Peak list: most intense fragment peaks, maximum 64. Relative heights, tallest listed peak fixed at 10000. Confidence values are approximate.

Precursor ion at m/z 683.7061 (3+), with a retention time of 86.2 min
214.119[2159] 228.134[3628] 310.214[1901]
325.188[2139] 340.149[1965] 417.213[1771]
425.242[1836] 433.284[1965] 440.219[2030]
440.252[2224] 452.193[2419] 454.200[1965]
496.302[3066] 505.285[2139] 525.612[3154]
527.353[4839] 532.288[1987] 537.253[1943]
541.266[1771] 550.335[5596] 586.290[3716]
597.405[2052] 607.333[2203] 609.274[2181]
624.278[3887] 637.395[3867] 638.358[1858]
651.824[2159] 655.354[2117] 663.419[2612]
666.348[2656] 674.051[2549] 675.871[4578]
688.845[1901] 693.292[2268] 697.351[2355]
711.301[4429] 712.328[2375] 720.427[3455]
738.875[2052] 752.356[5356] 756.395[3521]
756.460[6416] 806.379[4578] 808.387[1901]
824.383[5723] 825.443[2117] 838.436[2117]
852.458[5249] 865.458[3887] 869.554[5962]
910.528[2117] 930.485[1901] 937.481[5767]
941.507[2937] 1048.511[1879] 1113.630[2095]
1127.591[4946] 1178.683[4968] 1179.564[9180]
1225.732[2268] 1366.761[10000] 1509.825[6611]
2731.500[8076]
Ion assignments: 527.35 = y5 | 756.46 = y7 +TQ | 869.55 = y8 +L | 1225.73 = y11 +LNE | 624.28 = b6 | 711.30 = b7 +S | 824.38 = b8 +L | 937.48 = b9 +L | 693.29 = b7-18 | 806.38 = b8-18 | 688.85 = b13-18^2
Putative IDs:
* HSVDGQSLLNELTQLGLPK (fairly high)
Chemical formula: C89H149N25O30
Theoretical neutral mass: 2048.0902 Da
Precursor mass error: +3.0 ppm
Matched intensity: 22%
Backbone bonds with an ion: 7 of 18
Observed mass: 2048.096 Da

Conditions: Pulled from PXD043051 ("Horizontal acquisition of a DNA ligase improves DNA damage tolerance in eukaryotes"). The sample was prepared from Adineta vaga. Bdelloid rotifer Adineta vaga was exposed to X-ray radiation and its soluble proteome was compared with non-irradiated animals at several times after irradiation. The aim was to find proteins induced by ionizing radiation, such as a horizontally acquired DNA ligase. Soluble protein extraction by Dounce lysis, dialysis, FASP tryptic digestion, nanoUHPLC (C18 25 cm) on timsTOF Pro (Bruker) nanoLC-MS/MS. The sample: material: whole animal soluble protein extract. Digestion: trypsin. Instrument | timsTOF Pro.